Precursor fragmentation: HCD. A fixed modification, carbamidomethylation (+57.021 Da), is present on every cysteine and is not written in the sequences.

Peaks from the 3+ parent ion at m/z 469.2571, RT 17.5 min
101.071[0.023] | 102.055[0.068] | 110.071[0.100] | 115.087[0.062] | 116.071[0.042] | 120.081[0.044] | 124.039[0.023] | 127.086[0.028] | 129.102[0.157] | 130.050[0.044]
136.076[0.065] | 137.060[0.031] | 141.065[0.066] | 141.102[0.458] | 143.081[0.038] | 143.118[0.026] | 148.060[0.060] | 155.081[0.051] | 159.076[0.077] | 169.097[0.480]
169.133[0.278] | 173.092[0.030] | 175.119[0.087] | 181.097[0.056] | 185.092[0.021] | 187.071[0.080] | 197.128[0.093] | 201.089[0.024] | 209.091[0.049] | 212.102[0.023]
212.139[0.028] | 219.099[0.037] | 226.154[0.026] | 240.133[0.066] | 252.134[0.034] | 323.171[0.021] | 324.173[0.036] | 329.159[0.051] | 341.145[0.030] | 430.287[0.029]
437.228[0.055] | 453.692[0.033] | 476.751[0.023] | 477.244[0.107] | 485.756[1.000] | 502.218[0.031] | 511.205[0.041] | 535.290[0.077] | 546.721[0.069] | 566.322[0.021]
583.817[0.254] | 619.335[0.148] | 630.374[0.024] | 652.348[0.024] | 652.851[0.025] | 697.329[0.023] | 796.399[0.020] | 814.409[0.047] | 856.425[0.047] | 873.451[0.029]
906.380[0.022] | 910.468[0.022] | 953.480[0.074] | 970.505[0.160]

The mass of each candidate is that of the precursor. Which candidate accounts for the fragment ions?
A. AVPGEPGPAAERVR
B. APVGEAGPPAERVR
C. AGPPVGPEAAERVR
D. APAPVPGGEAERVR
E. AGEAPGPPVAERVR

Best fit: D

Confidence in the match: very strong, 99%
Matched peaks:
102.055,imm. E
127.086,int(PG-CO)
141.102,a2
155.081,int(PG)
159.076,int(GE-CO)
169.097,b2
169.133,int(PV-CO)
173.092,int(EA-CO)
175.119,y1
187.071,int(GE)
197.128,int(PV)
201.089,int(EA)
212.102,int(PGG)
212.139,a3
240.133,b3
341.145,int(PGGE)
430.287,y3
437.228,y8^2
476.751,y9-H2O^2
477.244,y9-NH3^2
485.756,y9^2
535.290,y10^2
583.817,y11^2
619.335,y12^2
630.374,y5
856.425,y8-NH3
873.451,y8
953.480,y9-NH3
970.505,y9